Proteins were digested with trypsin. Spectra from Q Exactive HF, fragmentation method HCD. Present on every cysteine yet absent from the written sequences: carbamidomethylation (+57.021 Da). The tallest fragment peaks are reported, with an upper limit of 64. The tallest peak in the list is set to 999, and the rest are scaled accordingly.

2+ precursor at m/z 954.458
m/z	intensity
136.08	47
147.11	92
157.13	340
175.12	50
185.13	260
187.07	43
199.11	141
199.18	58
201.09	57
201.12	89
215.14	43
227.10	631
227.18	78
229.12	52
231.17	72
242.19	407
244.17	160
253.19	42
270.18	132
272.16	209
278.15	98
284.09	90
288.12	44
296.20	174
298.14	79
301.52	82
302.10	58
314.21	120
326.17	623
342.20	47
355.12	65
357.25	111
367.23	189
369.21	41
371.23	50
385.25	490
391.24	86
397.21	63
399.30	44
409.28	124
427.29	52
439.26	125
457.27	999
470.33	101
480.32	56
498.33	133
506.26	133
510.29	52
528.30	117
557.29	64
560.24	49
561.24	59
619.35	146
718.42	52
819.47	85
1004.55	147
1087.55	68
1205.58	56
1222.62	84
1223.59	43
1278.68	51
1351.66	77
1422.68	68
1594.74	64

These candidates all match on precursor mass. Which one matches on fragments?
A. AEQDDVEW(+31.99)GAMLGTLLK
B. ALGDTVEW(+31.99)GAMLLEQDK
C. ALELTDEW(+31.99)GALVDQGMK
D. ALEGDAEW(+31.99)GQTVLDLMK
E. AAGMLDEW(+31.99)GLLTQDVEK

D. b and y ion matches: 2 for A, 3 for B, 5 for C, 13 for D and 1 for E.

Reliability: 90%
Matched peaks: {"147.11": "y1", "278.15": "y2", "391.24": "y3", "506.26": "y4", "619.35": "y5", "718.42": "y6", "819.47": "y7", "1004.55": "y9", "1222.62": "y10", "1351.66": "y11", "1422.68": "y12", "1594.74": "y14", "185.13": "b2", "1205.58": "y10-NH3", "157.13": "a2", "284.09": "int EGD-H2O", "296.20": "int TVL-H2O", "302.10": "int EGD", "314.21": "int TVL", "342.20": "int LDL"}